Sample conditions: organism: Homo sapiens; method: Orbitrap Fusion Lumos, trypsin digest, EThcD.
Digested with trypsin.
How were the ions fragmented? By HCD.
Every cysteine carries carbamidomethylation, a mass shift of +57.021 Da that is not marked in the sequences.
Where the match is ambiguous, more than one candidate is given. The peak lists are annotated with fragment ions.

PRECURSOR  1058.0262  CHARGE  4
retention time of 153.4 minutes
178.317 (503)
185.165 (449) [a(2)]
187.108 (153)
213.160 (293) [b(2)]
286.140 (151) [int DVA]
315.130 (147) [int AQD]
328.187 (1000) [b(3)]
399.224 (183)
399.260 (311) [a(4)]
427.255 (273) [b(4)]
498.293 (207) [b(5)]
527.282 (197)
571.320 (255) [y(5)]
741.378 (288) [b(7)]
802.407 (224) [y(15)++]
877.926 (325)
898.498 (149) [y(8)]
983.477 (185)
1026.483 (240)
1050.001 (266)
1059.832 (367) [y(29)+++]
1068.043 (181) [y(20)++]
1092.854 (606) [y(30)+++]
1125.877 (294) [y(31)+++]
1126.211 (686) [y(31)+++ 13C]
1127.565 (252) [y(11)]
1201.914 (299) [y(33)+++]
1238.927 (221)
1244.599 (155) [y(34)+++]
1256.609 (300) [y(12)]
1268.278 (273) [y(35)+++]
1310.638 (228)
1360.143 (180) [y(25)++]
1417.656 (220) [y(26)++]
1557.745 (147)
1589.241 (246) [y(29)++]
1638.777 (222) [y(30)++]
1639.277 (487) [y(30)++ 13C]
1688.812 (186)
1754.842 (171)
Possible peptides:
  LVDVAQDLVVTEIDCGTEHGLLM(ox)TPHIEGGDVVEPLGER (prob. 90%)
Elemental formula: C181H294N48O64S2
Precursor mass error: +2.1 ppm
Share of listed intensity explained: 74%
Bond coverage: 17 of 38
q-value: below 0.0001
Precursor neutral mass: 4228.076 Da
Residues the ladder does not order: L1-V2, T11-I13, C15-H19, G20-T24, P25-I27, G29-D31, V32-E34, P35-R39